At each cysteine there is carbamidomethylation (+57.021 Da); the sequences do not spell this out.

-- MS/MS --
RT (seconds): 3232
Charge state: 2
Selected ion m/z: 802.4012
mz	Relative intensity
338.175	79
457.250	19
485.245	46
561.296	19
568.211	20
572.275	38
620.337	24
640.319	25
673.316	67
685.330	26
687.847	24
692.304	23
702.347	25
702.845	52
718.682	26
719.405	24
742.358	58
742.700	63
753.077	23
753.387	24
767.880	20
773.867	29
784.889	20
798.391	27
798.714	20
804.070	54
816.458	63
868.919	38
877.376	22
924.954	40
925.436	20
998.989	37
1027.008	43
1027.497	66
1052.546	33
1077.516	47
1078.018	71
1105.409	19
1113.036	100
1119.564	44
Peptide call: LSHFSTDPVAASIMK
Confidence in the match: probable
Modifications: none | Formula: C71H114N18O22S | Theoretical neutral mass: 1602.8076 Da | Error: -12.3 ppm | Matched intensity: 28% | Backbone bonds with an ion: 8 of 14 | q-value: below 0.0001 | Measured neutral mass: 1602.788 Da | Stretches of unproven order: L1-S2, A10-K15
Peak labels: b3 338.175; a4 457.250; b4 485.245; b5 572.275; y6 620.337; b6 673.316; y13 2+ 702.347; y7 719.405; y8 816.458; y11 1119.564

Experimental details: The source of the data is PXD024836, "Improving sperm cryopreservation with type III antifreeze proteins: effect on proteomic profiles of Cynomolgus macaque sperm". Sample details: organism: Macaca fascicularis; material: sperm. Digestion of the proteins employed trypsin. Source instrument: timsTOF Pro.